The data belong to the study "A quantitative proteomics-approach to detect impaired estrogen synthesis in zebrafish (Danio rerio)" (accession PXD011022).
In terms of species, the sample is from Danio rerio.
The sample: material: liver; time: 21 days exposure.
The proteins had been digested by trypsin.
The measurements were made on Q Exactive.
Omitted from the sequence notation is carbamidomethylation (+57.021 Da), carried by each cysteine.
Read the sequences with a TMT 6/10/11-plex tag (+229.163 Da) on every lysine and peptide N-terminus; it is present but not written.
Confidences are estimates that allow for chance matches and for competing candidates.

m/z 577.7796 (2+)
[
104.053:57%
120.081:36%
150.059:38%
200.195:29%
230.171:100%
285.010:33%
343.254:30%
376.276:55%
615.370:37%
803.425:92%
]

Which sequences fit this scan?
ITGNMGMAM
ID confidence: near certain, 99%
Other candidates: none

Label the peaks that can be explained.
y1	150.059
b1	343.254
b4	615.370
b6	803.425
imm. M	104.053
whole tag	230.171

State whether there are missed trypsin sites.
Missed cleavages: none.

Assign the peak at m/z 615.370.
The ion b4 gives the peak at m/z 615.370; it corresponds to the first 4 residues (ITGN), charge 1+.

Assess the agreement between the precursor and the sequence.
The computed m/z is 577.7821; the error is therefore -4.3 ppm.

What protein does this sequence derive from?
Sterol carrier protein 2 (scp2a, Q6P4V5), residues 516 to 524; number of other genes with the same peptide: 1.